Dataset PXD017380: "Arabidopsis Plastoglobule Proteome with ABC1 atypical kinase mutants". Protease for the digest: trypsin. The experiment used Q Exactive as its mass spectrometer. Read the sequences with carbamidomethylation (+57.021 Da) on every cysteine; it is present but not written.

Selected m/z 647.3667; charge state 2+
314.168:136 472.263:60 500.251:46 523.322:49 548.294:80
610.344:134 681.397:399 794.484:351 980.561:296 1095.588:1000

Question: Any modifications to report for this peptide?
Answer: No reportable modification.

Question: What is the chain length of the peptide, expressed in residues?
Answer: 11 amino acid residues.

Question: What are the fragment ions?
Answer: 523.322 = y4 | 610.344 = y5 +S | 681.397 = y6 +A | 794.484 = y7 +L | 980.561 = y8 +W | 1095.588 = y9 +D | 548.294 = y9^2+ | 314.168 = b3 +VVD | 500.251 = b4 +W

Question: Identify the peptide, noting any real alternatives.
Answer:
#1 VVDWLASTFKK (confidence 0.99)